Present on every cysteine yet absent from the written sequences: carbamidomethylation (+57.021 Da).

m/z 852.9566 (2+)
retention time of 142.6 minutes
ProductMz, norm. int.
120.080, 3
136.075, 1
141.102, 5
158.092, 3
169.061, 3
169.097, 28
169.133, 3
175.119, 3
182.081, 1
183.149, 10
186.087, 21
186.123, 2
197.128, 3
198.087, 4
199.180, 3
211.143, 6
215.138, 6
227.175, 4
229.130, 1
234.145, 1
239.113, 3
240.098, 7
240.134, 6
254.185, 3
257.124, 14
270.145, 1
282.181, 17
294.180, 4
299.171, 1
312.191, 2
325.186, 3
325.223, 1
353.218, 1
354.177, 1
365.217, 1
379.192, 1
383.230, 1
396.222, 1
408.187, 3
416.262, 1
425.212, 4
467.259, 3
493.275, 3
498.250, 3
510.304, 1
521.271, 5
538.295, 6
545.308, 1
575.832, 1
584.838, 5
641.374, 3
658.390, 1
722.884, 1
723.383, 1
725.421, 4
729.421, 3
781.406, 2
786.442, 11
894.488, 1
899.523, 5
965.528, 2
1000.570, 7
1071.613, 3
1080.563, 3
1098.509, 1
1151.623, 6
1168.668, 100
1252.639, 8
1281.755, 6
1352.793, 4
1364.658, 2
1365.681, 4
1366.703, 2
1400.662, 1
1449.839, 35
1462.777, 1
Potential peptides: {"ELPLTADALTFAEVSK": 0.90}
Share of listed intensity explained: 7%
Protein: Plakophilin-3 (Pkp3, Q9QY23)
Species: Mus musculus
Matched peaks:
1252.639 y12
215.138 a2
1080.563 y10
120.080 imm. F
965.528 y9
312.191 a3
781.406 y7
1462.777 y14
234.145 y2
723.383 y14-NH3(2+)
894.488 y8
722.884 y14-H2O(2+)

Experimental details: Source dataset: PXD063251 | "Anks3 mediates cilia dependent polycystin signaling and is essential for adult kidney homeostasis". Organism(s): Mus musculus. Recorded for this sample: strain: Pkd1 flox/flox; Pax8rtTA; TetOCre; material: primary kidney cell culture; extract: anti-Anks3 immunoprecipitate, 75 kDa gel band. Protein digestion was performed with trypsin. Instrument: Q Exactive Plus.